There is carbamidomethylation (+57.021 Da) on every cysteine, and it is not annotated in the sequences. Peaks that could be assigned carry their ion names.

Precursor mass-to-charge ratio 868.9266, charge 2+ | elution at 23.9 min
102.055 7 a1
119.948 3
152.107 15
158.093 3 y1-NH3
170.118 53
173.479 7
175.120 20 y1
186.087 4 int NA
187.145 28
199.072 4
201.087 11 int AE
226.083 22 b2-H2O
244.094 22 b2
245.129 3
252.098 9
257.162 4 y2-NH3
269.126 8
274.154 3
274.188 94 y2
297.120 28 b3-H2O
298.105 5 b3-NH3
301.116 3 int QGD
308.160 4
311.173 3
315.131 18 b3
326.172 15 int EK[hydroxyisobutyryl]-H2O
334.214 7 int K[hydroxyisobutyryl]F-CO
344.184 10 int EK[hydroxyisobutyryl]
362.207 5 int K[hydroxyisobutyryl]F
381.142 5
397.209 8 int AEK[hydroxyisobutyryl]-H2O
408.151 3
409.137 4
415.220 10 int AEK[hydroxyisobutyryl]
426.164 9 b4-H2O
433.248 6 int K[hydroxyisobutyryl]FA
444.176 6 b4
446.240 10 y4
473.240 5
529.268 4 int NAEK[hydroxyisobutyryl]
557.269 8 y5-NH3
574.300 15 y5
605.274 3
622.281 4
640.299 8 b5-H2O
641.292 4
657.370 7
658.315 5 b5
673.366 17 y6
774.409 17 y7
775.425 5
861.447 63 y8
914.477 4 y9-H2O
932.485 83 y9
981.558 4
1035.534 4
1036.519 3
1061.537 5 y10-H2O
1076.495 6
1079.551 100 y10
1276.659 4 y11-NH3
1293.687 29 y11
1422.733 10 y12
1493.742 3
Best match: ENAEK[hydroxyisobutyryl]FASTVQGDVR
Confidence: highly likely
Chemical formula: C73H117N21O28; Calculated mass: 1735.8377 Da; Precursor error: +0.5 ppm; Share of listed intensity explained: 78%; Protein: Ketimine reductase mu-crystallin (Crym, O54983); Taxon: Mus musculus; Measured neutral mass: 1735.839 Da; Order taken from the database: E1-N2, G12-D13

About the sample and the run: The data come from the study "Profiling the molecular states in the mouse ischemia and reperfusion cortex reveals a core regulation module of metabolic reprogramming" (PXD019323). The sample was taken from Mus musculus. Proteins were proteolysed with trypsin. Fragmentation was carried out by HCD, with Q Exactive Plus as the instrument.